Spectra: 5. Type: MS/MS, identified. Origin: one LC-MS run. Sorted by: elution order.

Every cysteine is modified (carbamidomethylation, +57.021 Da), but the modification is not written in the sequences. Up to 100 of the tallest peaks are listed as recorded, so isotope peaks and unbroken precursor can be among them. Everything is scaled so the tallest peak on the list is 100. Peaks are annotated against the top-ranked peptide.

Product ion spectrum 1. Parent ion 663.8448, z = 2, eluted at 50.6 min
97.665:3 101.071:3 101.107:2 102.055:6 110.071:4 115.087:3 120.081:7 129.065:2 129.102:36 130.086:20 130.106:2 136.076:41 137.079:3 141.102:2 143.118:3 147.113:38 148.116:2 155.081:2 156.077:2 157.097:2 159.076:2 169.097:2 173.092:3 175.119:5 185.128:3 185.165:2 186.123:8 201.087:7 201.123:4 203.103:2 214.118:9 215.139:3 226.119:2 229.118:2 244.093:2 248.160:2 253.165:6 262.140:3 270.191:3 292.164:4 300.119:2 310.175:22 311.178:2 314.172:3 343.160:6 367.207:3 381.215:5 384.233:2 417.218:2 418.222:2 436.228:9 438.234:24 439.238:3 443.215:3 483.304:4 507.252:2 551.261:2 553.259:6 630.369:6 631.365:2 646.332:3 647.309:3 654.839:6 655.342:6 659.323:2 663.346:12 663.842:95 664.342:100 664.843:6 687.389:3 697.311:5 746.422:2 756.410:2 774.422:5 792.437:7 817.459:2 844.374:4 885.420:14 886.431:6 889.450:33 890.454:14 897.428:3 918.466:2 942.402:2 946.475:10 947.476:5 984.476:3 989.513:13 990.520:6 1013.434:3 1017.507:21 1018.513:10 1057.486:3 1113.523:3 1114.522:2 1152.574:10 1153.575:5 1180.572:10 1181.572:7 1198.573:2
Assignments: 147.113 is y1 | 310.175 is y2 | 381.215 is y3 | 438.234 is y4 | 553.259 is y5 | 697.311 is y7 | 844.374 is y8 | 1057.486 is y10 | 270.191 is b2 | 384.233 is b3 | 483.304 is b4 | 630.369 is b5 | 687.389 is b6 | 774.422 is b7 | 889.450 is b8 | 946.475 is b9 | 1017.507 is b10 | 1180.572 is b11 | 129.102 is y1-H2O | 130.086 is y1-NH3 | 292.164 is y2-H2O | 253.165 is b2-NH3 | 367.207 is b3-NH3 | 756.410 is b7-H2O | 436.228 is b8-H2O++ | 746.422 is a7 | 989.513 is a10 | 1152.574 is a11 | 654.839 is p-H2O++ | 663.842 is p++ | 101.071 is internal GA-CO | 129.065 is internal GA | 186.123 is internal NV-CO | 214.118 is internal NV | 244.093 is internal N[Deamidated]GA | 101.107 is K immonium | 120.081 is F immonium | 136.076 is Y immonium | 130.106 is y1-H2O isotope | 137.079 is Y immonium isotope | 148.116 is y1 isotope | 311.178 is y2 isotope | 439.238 is y4 isotope | 655.342 is p-H2O++ isotope | 664.342 is p++ isotope | 664.843 is p++ 2nd isotope | 890.454 is b8 isotope | 947.476 is b9 isotope | 990.520 is a10 isotope | 1018.513 is b10 isotope | 1153.575 is a11 isotope | 1181.572 is b11 isotope
Sequences that fit:
#1 IRNVFGSN[Deamidated]GAYK: 0.99
Modified residues: deamidation on N8
Backbone bonds with an ion: 10 of 11
Order taken from the database: I1-R2

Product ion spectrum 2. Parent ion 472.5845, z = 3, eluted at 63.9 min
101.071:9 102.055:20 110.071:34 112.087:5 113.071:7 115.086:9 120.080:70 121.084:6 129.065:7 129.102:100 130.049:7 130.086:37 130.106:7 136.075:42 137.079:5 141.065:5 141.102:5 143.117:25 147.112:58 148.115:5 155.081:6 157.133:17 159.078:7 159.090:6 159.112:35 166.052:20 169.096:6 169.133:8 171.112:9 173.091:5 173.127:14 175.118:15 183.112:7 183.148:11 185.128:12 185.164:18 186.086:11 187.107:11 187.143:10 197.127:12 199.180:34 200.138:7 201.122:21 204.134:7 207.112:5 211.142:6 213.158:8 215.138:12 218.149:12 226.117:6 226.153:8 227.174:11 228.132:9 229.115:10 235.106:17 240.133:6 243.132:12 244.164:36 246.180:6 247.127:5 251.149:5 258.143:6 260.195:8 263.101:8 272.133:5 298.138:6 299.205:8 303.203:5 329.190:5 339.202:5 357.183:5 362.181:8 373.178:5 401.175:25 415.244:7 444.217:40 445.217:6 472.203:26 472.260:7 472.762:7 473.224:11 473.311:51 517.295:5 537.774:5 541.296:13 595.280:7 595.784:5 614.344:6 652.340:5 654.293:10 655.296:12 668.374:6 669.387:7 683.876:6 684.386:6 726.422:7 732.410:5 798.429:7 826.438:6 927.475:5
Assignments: 147.112 is y1 | 244.164 is y2 | 187.107 is y3++ | 541.296 is y5 | 669.387 is y6 | 798.429 is y7 | 927.475 is y8 | 537.774 is y9++ | 595.280 is y10++ | 227.174 is b2 | 129.102 is y1-H2O | 130.086 is y1-NH3 | 226.153 is y2-H2O | 199.180 is a2 | 298.138 is internal PAE | 102.055 is E immonium | 120.080 is F immonium | 121.084 is F immonium isotope | 130.106 is y1-H2O isotope | 148.115 is y1 isotope | 595.784 is y10++ isotope
Sequences that fit:
#1 ILN[Deamidated]FEEKPAEPK: 0.98
Modified residues: deamidation on N3
Backbone bonds with an ion: 9 of 11
Order taken from the database: P8-A9

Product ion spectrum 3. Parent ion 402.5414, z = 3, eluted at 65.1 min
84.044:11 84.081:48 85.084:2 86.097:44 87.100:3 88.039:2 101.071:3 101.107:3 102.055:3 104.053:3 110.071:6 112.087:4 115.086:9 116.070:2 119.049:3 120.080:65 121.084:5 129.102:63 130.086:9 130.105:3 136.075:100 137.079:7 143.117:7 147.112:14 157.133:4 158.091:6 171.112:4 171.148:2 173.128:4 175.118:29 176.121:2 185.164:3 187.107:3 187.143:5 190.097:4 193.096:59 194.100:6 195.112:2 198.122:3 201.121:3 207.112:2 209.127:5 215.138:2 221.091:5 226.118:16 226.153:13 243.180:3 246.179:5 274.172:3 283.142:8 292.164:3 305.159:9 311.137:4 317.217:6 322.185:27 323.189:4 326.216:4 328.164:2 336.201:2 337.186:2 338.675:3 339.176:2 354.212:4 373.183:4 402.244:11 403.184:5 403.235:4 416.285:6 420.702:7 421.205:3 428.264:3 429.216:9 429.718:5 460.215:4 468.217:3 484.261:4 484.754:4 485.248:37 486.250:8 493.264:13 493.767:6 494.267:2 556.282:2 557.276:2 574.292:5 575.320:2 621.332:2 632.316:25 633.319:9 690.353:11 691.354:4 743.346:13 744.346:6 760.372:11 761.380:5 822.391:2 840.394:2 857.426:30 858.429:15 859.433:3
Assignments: 175.118 is y1 | 322.185 is y2 | 485.248 is y3 | 632.316 is y4 | 760.372 is y5 | 857.426 is y6 | 429.216 is y6++ | 493.264 is y7++ | 221.091 is b2 | 574.292 is b5 | 158.091 is y1-NH3 | 305.159 is y2-NH3 | 468.217 is y3-NH3 | 743.346 is y5-NH3 | 840.394 is y6-NH3 | 420.702 is y6-NH3++ | 484.754 is y7-NH3++ | 556.282 is b5-H2O | 193.096 is a2 | 198.122 is internal PQ-CO | 226.118 is internal PQ | 226.153 is internal KP | 283.142 is internal FY-CO | 292.164 is internal YK | 311.137 is internal FY | 354.212 is internal KPQ | 373.183 is internal PQF | 84.044 is Q-NH3 immonium | 84.081 is K-NH3 immonium | 101.071 is Q immonium | 101.107 is K immonium | 112.087 is R-NH3 immonium | 120.080 is F immonium | 136.075 is Y immonium | 85.084 is K-NH3 immonium isotope | 121.084 is F immonium isotope | 137.079 is Y immonium isotope | 176.121 is y1 isotope | 194.100 is a2 isotope | 323.189 is y2 isotope | 421.205 is y6-NH3++ isotope | 429.718 is y6++ isotope | 486.250 is y3 isotope | 493.767 is y7++ isotope | 494.267 is y7++ 2nd isotope | 633.319 is y4 isotope | 744.346 is y5-NH3 isotope | 761.380 is y5 isotope | 858.429 is y6 isotope | 859.433 is y6 2nd isotope
Sequences that fit:
#1 GYKPQFYFR: 0.99
Modified residues: none
Backbone bonds with an ion: 7 of 8
Order taken from the database: G1-Y2

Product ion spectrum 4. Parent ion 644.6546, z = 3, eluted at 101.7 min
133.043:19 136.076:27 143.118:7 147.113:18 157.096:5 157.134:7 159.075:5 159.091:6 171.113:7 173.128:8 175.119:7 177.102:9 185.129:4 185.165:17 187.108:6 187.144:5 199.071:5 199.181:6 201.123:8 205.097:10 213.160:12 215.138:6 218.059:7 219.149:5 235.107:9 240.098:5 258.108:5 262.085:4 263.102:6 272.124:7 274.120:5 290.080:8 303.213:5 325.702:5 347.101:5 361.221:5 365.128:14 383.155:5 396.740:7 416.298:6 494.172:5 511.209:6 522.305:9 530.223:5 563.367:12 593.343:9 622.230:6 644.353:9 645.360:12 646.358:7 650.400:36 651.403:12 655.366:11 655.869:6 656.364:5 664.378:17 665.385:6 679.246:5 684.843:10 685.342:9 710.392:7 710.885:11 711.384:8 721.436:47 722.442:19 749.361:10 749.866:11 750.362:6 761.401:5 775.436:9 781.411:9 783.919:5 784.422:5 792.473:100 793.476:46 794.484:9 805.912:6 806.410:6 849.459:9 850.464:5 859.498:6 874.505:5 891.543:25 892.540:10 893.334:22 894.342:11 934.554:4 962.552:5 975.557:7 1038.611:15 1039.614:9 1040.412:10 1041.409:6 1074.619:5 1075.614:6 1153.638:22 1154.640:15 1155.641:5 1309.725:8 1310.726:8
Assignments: 147.113 is y1 | 303.213 is y2 | 416.298 is y3 | 563.367 is y4 | 650.400 is y5 | 325.702 is y5++ | 721.436 is y6 | 361.221 is y6++ | 792.473 is y7 | 396.740 is y7++ | 891.543 is y8 | 1038.611 is y9 | 1153.638 is y10 | 1309.725 is y12 | 655.366 is y12++ | 783.919 is y14++ | 205.097 is b2 | 365.128 is b3 | 494.172 is b4 | 622.230 is b5 | 679.246 is b6 | 1040.412 is b9 | 874.505 is y8-NH3 | 710.392 is y13-H2O++ | 710.885 is y13-NH3++ | 177.102 is a2 | 143.118 is internal VA-CO | 157.096 is internal GV | 159.075 is internal AS | 171.113 is internal VA | 218.059 is internal GC | 235.107 is internal SF | 240.098 is internal EQ-H2O | 258.108 is internal EQ | 262.085 is internal CE-CO | 263.102 is internal DF | 272.124 is internal GVD | 290.080 is internal CE | 347.101 is internal GCE | 133.043 is C(cam) immonium | 651.403 is y5 isotope | 655.869 is y12++ isotope | 711.384 is y13-NH3++ isotope | 722.442 is y6 isotope | 784.422 is y14++ isotope | 793.476 is y7 isotope | 794.484 is y7 2nd isotope | 892.540 is y8 isotope | 1039.614 is y9 isotope | 1041.409 is b9 isotope | 1154.640 is y10 isotope | 1155.641 is y10 2nd isotope | 1310.726 is y12 isotope
Sequences that fit:
#1 FGCEQGVDFVAASFIRK with an M+1 precursor: 0.99
Modified residues: only the fixed ones
Backbone bonds with an ion: 15 of 16
Order taken from the database: F1-G2

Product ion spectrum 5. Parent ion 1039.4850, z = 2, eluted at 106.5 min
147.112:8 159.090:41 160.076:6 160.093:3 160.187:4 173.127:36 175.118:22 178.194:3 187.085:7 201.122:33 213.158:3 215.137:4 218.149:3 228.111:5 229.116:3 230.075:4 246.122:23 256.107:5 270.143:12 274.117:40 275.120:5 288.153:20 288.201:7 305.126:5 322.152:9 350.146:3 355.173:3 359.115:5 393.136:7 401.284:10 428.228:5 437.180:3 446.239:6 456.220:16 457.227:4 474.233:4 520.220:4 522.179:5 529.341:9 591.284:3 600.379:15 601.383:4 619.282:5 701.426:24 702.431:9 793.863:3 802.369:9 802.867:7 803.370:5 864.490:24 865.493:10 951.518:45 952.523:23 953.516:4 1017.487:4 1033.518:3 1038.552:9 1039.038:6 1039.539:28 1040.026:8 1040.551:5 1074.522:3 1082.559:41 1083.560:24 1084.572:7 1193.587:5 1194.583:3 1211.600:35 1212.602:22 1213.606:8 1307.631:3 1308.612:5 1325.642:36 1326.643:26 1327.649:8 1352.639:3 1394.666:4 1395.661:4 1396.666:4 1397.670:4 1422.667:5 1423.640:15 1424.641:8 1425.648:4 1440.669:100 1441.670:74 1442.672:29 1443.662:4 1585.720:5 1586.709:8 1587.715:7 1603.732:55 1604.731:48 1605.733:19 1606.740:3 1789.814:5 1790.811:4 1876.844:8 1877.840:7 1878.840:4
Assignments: 175.118 is y1 | 288.201 is y2 | 401.284 is y3 | 529.341 is y4 | 600.379 is y5 | 701.426 is y6 | 864.490 is y7 | 951.518 is y8 | 1082.559 is y9 | 1211.600 is y10 | 1325.642 is y11 | 1440.669 is y12 | 1603.732 is y13 | 802.369 is y13++ | 1789.814 is y14 | 1876.844 is y15 | 201.122 is b2 | 288.153 is b3 | 474.233 is b4 | 1193.587 is y10-H2O | 1307.631 is y11-H2O | 1308.612 is y11-NH3 | 1422.667 is y12-H2O | 1423.640 is y12-NH3 | 1585.720 is y13-H2O | 1586.709 is y13-NH3 | 793.863 is y13-NH3++ | 270.143 is b3-H2O | 456.220 is b4-H2O | 619.282 is b5-H2O | 173.127 is a2 | 446.239 is a4 | 230.075 is internal DN | 246.122 is internal SW-CO | 256.107 is internal SW-H2O | 274.117 is internal SW | 322.152 is internal WY-CO | 350.146 is internal WY | 359.115 is internal DNE | 393.136 is internal YDN | 437.180 is internal SWY | 522.179 is internal YDNE | 159.090 is W immonium | 160.093 is W immonium isotope | 275.120 is internal SW isotope | 457.227 is b4-H2O isotope | 601.383 is y5 isotope | 702.431 is y6 isotope | 802.867 is y13++ isotope | 803.370 is y13++ 2nd isotope | 865.493 is y7 isotope | 952.523 is y8 isotope | 1083.560 is y9 isotope | 1084.572 is y9 2nd isotope | 1194.583 is y10-H2O isotope | 1212.602 is y10 isotope | 1213.606 is y10 2nd isotope | 1326.643 is y11 isotope | 1327.649 is y11 2nd isotope | 1424.641 is y12-NH3 isotope | 1425.648 is y12-NH3 2nd isotope | 1441.670 is y12 isotope | 1442.672 is y12 2nd isotope | 1587.715 is y13-NH3 isotope | 1604.731 is y13 isotope | 1605.733 is y13 2nd isotope | 1606.740 is y13 3rd isotope | 1790.811 is y14 isotope | 1877.840 is y15 isotope | 1878.840 is y15 2nd isotope
Sequences that fit:
#1 TVSWYDNEMSYTAQLIR with an M+1 precursor: 0.99
Modified residues: none
Backbone bonds with an ion: 15 of 16
Order taken from the database: T1-V2

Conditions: The sample was digested using trypsin. Mass spectrometer Q Exactive Plus, fragmentation HCD.